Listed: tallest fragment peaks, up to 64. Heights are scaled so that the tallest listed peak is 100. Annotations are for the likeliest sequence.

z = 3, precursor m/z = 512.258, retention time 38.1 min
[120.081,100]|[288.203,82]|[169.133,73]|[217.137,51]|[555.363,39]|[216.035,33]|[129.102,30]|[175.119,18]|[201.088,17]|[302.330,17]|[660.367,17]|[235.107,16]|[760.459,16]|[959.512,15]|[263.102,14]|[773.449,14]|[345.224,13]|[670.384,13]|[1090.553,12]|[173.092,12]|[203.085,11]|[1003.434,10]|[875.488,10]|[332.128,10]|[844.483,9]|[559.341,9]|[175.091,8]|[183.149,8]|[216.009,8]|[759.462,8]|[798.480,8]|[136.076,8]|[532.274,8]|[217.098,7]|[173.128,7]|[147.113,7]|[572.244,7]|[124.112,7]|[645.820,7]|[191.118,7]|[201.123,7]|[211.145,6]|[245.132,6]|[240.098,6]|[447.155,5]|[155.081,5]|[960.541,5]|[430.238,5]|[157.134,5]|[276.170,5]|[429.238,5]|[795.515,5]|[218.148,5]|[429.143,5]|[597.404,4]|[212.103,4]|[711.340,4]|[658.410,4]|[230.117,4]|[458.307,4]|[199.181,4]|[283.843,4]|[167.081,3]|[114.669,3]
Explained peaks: y1 = 175.119 | a2 = 217.137 | b2 = 245.132 | y2 = 288.203 | internal-MAE = 332.128 | internal-AEMD = 447.155 | y4 = 532.274 | y11^2+ = 645.820 | y5 = 660.367 | y12^2+ = 711.340 | y6 = 773.449 | y7 = 844.483 | y8 = 959.512 | y9 = 1090.553
Best candidate: IMAEMDALKEDLR (99%)
Formula: C64H111N17O22S2
Calculated monoisotopic mass: 1533.7531 Da
Intensity explained: 29%
Backbone bonds with an ion: 10 of 12
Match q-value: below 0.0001
Precursor neutral mass: 1533.752 Da

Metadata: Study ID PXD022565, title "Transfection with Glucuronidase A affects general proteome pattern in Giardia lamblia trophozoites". Sample source (organism): Giardia duodenalis assemblage B. The sample: strain: WBC6; material: trophozoites; genotype: wild type (untransfected); medium: modified TYI-S-33. For digestion, trypsin was used. MS instrument: Q Exactive HF | fragmentation: HCD.